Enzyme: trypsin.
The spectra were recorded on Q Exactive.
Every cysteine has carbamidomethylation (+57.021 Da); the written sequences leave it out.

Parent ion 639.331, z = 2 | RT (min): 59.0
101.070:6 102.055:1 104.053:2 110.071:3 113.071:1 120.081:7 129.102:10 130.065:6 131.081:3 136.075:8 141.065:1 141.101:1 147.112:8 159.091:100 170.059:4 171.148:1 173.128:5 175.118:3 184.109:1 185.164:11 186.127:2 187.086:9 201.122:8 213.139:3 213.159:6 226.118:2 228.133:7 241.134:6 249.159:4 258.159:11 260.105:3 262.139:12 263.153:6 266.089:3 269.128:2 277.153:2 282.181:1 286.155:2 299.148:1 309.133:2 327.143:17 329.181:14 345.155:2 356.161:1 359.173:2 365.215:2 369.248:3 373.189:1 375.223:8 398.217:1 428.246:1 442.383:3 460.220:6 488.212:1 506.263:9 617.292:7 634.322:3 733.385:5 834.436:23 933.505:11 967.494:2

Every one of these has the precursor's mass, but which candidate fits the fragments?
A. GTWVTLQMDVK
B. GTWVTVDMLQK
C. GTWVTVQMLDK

C, namely GTWVTVQMLDK.

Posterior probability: 99%
Fragment ions: 101.07 Q immonium; 104.05 M immonium; 129.10 y1-H2O+; 131.08 a2+; 141.07 b2-H2O+; 147.11 y1+; 159.09 W immonium; 173.13 internal-VT-CO; 201.12 internal-VT; 228.13 internal-VQ; 258.16 internal-WV-CO; 260.11 internal-QM; 262.14 y2+; 286.16 internal-WV; 327.14 b3-H2O+; 329.18 internal-TVQ; 345.16 b3+; 359.17 internal-VQM; 373.19 internal-QML; 375.22 y3+; 428.25 internal-VTVQ; 460.22 internal-TVQM; 488.21 internal-QMLD; 506.26 y4+; 617.29 y5-NH3+; 634.32 y5+; 733.39 y6+; 834.44 y7+; 933.51 y8+